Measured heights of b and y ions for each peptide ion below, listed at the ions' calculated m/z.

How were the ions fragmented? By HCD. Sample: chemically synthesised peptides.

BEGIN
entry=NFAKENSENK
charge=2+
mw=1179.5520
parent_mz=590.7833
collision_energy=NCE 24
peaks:
147.113 30 = y1; 261.156 42 = y2; 262.119 43 = b2; 333.156 13 = b3; 460.228 37 = y8^2+
533.762 34 = y9^2+; 591.273 999 = y5; 720.316 33 = y6; 848.411 40 = y7; 919.448 77 = y8
920.411 89 = b8
END

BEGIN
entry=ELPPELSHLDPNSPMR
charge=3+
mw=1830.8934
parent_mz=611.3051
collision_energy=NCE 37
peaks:
175.119 365 = y1; 243.134 98 = b2; 306.159 37 = y2; 340.187 59 = b3; 351.174 124 = y6^2+
403.212 63 = y3; 437.239 101 = b4; 490.244 76 = y4; 533.759 59 = y9^2+; 577.275 43 = y10^2+
604.287 101 = y5; 633.817 52 = y11^2+; 701.340 999 = y6; 746.864 187 = y13^2+; 795.391 85 = y14^2+
816.367 153 = y7; 929.451 117 = y8; 1066.510 61 = y9; 1153.542 40 = y10
END

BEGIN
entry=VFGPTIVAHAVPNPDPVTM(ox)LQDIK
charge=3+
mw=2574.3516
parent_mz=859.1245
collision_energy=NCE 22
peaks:
147.113 32 = y1; 247.144 178 = b2; 260.197 84 = y2; 304.166 65 = b3; 375.224 20 = y3
497.279 58 = b10^2+; 503.282 19 = y4; 530.789 348 = y9^2+; 546.814 107 = b11^2+; 615.350 24 = b6
636.829 399 = y11^2+; 652.362 136 = b13^2+; 693.850 24 = y12^2+; 742.377 999 = y13^2+; 758.401 235 = b15^2+
864.450 79 = y7; 931.477 21 = y17^2+; 993.552 83 = b10; 1037.554 27 = y19^2+; 1060.571 532 = y9
1092.620 678 = b11; 1136.604 48 = y21^2+; 1272.650 97 = y11; 1303.716 148 = b13; 1483.746 81 = y13
1515.795 59 = b15
END

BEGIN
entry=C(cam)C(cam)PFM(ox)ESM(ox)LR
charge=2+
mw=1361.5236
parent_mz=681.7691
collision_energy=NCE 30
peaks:
175.119 139 = y1; 321.069 634 = b2; 521.738 705 = y8^2+; 601.754 62 = y9^2+; 651.313 160 = y5
798.348 169 = y6; 945.417 152 = y7; 1042.470 999 = y8
END

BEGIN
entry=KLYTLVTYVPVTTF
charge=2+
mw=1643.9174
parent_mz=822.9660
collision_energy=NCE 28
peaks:
166.086 117 = y1; 242.186 12 = b2; 267.134 414 = y2; 368.182 187 = y3; 405.250 17 = b3
410.252 14 = b7^2+; 491.784 27 = b8^2+; 506.297 18 = b4; 541.318 51 = b9^2+; 564.303 699 = y5
589.845 63 = b10^2+; 619.381 65 = b5; 639.379 50 = b11^2+; 663.371 75 = y6; 689.903 14 = b12^2+
718.450 188 = b6; 819.497 91 = b7; 927.482 10 = y8; 982.561 229 = b8; 1081.629 999 = b9
1178.682 32 = b10; 1277.750 225 = b11; 1378.798 97 = b12
END

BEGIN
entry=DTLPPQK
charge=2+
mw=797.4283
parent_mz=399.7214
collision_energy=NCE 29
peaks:
147.113 40 = y1; 217.082 206 = b2; 235.142 59 = y4^2+; 275.171 26 = y2; 291.684 12 = y5^2+
372.224 262 = y3; 469.277 999 = y4; 582.361 165 = y5
END

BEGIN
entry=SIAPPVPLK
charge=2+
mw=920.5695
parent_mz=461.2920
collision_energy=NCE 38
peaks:
147.113 489 = y1; 201.123 479 = b2; 260.197 154 = y2; 325.715 174 = y6^2+; 357.250 999 = y3
456.318 65 = y4; 553.371 228 = y5; 650.424 369 = y6; 721.461 84 = y7
END

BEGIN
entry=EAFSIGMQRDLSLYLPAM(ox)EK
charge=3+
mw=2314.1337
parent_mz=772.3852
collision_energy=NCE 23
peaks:
147.113 10 = y1; 201.087 154 = b2; 276.155 8 = y2; 296.144 45 = y5^2+; 348.155 78 = b3
352.686 40 = y6^2+; 423.191 22 = y3; 434.218 31 = y7^2+; 435.187 67 = b4; 490.760 35 = y8^2+
494.228 12 = y4; 534.276 8 = y9^2+; 548.271 56 = b5; 568.264 48 = b10^2+; 591.281 918 = y5
605.293 9 = b6; 624.806 61 = b11^2+; 668.322 144 = b12^2+; 704.365 315 = y6; 724.864 111 = b13^2+
726.382 45 = y12^2+; 790.411 86 = y13^2+; 806.395 137 = b14^2+; 855.931 107 = y14^2+; 862.937 59 = b15^2+
867.428 445 = y7; 884.442 999 = y15^2+; 940.984 183 = y16^2+; 980.512 104 = y8; 984.500 333 = y17^2+
1058.034 168 = y18^2+; 1067.544 149 = y9; 1135.520 27 = b10; 1248.604 24 = b11; 1335.636 40 = b12
1448.720 32 = b13
END